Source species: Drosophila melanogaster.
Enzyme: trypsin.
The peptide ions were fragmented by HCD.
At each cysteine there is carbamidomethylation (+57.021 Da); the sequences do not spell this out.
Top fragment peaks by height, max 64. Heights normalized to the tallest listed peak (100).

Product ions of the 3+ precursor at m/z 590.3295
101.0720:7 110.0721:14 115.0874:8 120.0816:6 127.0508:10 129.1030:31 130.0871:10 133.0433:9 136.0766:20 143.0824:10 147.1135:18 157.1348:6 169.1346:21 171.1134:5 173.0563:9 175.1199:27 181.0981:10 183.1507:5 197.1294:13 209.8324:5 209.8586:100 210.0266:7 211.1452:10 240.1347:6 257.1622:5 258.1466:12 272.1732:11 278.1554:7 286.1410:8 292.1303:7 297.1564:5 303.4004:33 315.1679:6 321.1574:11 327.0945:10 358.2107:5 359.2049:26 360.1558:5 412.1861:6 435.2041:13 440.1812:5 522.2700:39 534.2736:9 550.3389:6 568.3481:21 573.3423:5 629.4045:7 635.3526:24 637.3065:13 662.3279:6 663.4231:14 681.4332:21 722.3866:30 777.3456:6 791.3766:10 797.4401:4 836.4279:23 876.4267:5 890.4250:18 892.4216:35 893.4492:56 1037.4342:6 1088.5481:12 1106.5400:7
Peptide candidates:
#1 AGKTPLIPVTEQVCQK - 0.99
PTMs: only the fixed ones | Calculated monoisotopic mass: 1767.9553 Da | Share of listed intensity explained: 28% | Residues the ladder does not order: A1-K3, P5-L6, P8-V9, C14-Q15
Annotated peaks: 101.0720 a2 | 120.0816 b3-H2O^2 | 129.1030 y1-H2O | 130.0871 y1-NH3 | 133.0433 imm. C(cam) | 147.1135 y1 | 240.1347 b3-NH3 | 257.1622 b3 | 258.1466 y2-NH3 | 358.2107 b4 | 435.2041 y3 | 534.2736 y4 | 550.3389 b6-H2O | 568.3481 b6 | 662.3279 y5 | 663.4231 b7-H2O | 681.4332 b7 | 791.3766 y6 | 892.4216 y7 | 1088.5481 y9